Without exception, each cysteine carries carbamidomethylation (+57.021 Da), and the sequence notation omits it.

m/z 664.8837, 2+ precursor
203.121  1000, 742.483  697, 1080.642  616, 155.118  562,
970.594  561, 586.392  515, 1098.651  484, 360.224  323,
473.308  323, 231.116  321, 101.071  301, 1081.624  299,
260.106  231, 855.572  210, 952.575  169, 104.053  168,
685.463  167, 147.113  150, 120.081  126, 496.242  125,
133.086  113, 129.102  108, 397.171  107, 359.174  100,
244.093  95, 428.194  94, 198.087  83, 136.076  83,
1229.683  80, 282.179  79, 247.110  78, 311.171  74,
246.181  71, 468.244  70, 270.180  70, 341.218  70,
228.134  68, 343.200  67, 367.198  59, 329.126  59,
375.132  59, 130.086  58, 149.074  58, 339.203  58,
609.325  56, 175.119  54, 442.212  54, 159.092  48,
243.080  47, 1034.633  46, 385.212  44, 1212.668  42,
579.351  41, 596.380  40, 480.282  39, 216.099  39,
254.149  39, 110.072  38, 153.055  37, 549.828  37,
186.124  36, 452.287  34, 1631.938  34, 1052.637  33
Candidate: VMQS[Formyl]LGVLLNVK [good, 90%]
Matched intensity: 75%; Bonds covered: 11 of 11; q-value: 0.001; Precursor neutral mass: 1327.753 Da; Order taken from the database: none
Peak annotations:
101.07  imm(Q)
104.05  imm(M)
129.10  y1-18
130.09  y1-17
147.11  y1
203.12  a2
216.10  int QS[Formyl]-28
228.13  int LN
231.12  b2
244.09  int QS[Formyl]
246.18  y2
260.11  int MQ
270.18  int LGV
341.22  int LLN
343.20  y3-17
359.17  b3
360.22  y3
375.13  int MQS[Formyl]
473.31  y4
549.83  y10(2+)
586.39  y5
685.46  y6
742.48  y7
855.57  y8
952.58  y9-18
970.59  y9
1080.64  y10-18
1081.62  y10-17
1098.65  y10
1212.67  y11-17
1229.68  y11

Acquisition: The material is from Arabidopsis thaliana. Digestion was done with trypsin. Instrument of acquisition: Q Exactive HF. Fragments with a clear isotope pattern were recalculated as singly charged ions.